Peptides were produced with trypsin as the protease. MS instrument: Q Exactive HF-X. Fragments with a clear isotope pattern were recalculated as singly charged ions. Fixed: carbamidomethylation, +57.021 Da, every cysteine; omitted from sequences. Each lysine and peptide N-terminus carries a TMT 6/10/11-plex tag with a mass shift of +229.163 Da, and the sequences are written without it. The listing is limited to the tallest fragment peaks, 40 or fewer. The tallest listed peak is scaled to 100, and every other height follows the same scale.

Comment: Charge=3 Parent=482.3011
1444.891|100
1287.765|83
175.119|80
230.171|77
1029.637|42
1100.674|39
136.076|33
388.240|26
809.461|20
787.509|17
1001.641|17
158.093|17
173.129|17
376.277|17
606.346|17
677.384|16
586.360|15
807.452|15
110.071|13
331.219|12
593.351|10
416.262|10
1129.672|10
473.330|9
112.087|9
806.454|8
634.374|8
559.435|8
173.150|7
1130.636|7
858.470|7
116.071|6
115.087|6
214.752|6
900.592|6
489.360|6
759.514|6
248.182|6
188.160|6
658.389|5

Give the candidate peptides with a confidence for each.
KAELEAAVR (near certain)

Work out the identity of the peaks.
175.119 (y1), 416.262 (y4), 658.389 (y6), 858.470 (y8), 787.509 (b3), 900.592 (b4), 1029.637 (b5), 1100.674 (b6), 586.360 (b7++), 158.093 (y1-NH3), 559.435 (a1), 759.514 (a3), 1001.641 (a5), 1444.891 (p), 112.087 (imm R-NH3), 230.171 (tag ion)

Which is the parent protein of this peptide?
Putative RNA polymerase II subunit B1 CTD phosphatase RPAP2 (RPAP2, Q8IXW5), residues 41 to 49.

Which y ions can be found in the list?
y1, y4, y6 and y8.

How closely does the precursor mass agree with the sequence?
We calculate m/z 482.3011, so the error is 0.0 ppm.

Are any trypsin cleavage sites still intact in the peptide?
The sequence shows 1: after K1.